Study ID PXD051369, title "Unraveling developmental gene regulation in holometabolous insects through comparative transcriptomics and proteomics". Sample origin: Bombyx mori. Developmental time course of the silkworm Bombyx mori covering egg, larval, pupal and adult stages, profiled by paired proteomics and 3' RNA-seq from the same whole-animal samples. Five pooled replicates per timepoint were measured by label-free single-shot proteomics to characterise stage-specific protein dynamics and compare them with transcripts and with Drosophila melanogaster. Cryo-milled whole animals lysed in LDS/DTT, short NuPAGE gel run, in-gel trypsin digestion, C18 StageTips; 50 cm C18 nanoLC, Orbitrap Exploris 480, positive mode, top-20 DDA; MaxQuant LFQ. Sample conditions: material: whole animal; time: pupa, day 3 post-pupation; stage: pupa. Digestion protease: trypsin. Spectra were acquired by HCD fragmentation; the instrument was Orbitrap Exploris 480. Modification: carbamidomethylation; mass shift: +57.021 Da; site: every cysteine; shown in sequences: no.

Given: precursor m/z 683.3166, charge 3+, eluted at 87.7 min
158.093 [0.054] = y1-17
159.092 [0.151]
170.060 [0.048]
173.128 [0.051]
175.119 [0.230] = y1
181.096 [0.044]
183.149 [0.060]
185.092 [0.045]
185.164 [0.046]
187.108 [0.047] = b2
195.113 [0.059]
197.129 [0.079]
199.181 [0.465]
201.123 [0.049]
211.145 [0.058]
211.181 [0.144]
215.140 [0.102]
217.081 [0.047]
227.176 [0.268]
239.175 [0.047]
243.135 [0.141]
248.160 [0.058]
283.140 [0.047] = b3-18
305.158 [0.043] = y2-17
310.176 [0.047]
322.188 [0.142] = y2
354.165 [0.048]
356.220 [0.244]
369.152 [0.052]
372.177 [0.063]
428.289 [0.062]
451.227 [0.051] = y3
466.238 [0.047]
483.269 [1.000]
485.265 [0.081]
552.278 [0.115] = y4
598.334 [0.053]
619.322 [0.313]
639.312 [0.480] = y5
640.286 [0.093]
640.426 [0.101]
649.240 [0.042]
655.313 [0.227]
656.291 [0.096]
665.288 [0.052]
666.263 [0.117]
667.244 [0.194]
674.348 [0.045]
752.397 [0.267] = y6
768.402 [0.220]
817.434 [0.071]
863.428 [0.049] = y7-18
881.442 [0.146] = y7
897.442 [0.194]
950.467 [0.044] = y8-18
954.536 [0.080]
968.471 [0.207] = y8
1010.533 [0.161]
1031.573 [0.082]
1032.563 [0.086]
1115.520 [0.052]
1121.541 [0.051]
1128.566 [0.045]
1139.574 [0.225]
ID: VSNPSYNGNFSELSTEFR (0.99)
Molecular formula: C89H130N24O32; Backbone bonds with an ion: 9 of 17; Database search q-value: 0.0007; Precursor neutral mass: 2046.928 Da; Order not fixed by the main ion series: V1-S2, N3-F10